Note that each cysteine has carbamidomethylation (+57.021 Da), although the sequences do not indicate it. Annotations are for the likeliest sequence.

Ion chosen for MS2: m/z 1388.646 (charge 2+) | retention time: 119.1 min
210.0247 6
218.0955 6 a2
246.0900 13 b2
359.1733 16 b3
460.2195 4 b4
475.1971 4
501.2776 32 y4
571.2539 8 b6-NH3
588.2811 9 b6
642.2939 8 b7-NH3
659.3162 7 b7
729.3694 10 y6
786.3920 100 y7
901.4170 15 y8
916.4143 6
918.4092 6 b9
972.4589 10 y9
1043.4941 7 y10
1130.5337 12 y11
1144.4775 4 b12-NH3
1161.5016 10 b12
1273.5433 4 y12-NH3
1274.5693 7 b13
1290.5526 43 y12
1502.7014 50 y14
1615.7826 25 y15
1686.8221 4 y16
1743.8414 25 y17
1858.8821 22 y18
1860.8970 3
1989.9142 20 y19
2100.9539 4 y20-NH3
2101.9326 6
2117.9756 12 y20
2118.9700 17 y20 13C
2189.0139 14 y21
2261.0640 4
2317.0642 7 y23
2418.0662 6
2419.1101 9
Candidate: NMITGAAQMDGAILVCSAADGPMPQTR
Est. probability: 99%
Modifications: only the fixed ones
Molecular formula: C113H190N34O39S4
Theoretical neutral mass: 2775.2812 Da
Matched intensity: 92%
From protein: Elongation factor Tu (tufA, P09591)
Organism: Pseudomonas aeruginosa
Precursor neutral mass: 2775.277 Da

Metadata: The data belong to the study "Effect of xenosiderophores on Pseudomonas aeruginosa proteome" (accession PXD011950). The biological material was derived from Pseudomonas aeruginosa PAO1. Conditions of this sample: strain: PAO1; material: cell lysate; medium: iron-starvation medium. enzyme=trypsin. Data were collected on Q Exactive.